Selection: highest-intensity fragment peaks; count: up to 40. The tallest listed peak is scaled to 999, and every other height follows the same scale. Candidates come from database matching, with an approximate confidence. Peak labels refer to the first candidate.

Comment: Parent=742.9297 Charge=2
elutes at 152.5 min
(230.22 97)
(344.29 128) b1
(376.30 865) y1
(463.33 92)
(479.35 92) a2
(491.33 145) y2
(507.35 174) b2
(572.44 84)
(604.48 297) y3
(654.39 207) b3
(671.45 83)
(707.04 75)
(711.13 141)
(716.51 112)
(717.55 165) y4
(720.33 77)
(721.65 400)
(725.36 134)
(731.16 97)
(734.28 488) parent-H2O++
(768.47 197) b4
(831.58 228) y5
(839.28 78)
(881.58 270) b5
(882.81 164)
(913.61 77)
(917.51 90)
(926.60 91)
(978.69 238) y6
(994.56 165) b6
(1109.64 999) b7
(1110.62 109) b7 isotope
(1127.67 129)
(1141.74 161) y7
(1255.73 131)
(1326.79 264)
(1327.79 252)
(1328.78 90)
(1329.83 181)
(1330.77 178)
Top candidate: [+229.1629]-NYFNILDK[+229.1629] (confidence 99%)
Molecular formula: C64[13C]8H111N13[15N]2O18 | Calculated monoisotopic mass: 1483.8441 Da | Error: +0.5 ppm | Matched intensity: 61% | Bond coverage: 7 of 7 | Taxon: Homo sapiens | Order not shown by the fragments: none

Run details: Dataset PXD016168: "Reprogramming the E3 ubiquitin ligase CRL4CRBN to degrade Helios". The origin of the sample is Homo sapiens. Experimental condition: run type: fraction series; strain: Jurkat; material: cells; health: T-cell acute lymphoblastic leukemia cell line; time: 4 hours; tmt channels: vehicle (DMSO) x3, ALV1 1 µM, ALV2 1 µM; fraction: 22. Proteolytic enzyme: trypsin. Acquisition details: instrument Orbitrap Fusion Lumos, fragmentation CID. Fragment tolerance: 0.5 m/z.